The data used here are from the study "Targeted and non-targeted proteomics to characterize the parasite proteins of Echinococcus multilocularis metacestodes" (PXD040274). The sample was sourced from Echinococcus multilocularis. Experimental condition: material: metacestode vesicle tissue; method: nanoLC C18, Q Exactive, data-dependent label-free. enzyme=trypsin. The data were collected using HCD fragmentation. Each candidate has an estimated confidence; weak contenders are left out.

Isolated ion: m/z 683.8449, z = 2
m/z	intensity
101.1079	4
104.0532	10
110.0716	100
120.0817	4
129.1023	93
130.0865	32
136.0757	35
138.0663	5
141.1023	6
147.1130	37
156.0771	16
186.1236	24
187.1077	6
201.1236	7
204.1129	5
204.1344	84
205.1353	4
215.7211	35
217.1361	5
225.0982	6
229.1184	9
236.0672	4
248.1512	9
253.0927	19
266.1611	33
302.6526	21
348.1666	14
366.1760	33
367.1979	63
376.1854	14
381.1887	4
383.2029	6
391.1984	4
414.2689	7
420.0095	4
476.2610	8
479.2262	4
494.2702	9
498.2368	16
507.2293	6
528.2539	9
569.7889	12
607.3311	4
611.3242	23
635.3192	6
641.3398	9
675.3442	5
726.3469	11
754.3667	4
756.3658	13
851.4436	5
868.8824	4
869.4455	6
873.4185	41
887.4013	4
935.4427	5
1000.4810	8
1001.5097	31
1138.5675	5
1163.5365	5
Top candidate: LDHKFDLMYGK
Confidence: 99%
Mods: none; Cleavages seen: 9 of 10; Protein: Tubulin alpha chain (EmuJ_000886400, A0A068YD59); Measured neutral mass: 1365.675 Da
Peaks accounted for:
Imm-K: 101.1079
Imm-M: 104.0532
Imm-H: 110.0716
Imm-F: 120.0817
y1-H2O+: 129.1023
y1-NH3+: 130.0865
Imm-Y: 136.0757
y1+: 147.1130
y2-H2O+: 186.1236
y2-NH3+: 187.1077
a2+: 201.1236
y2+: 204.1344
y2+ M+1: 205.1353
int DH-CO: 225.0982
b2+: 229.1184
int DH: 253.0927
int HK: 266.1611
b3-H2O+: 348.1666
b3+: 366.1760
y3+: 367.1979
int FDL: 376.1854
int DHK: 381.1887
int KFD: 391.1984
b4-H2O+: 476.2610
b4+: 494.2702
y4+: 498.2368
int FDLM: 507.2293
int DHKF: 528.2539
y9++: 569.7889
y5+: 611.3242
b5+: 641.3398
y6+: 726.3469
b6+: 756.3658
b7-H2O+: 851.4436
b7+: 869.4455
y7+: 873.4185
b8+: 1000.4810
y8+: 1001.5097
y9+: 1138.5675
b9+: 1163.5365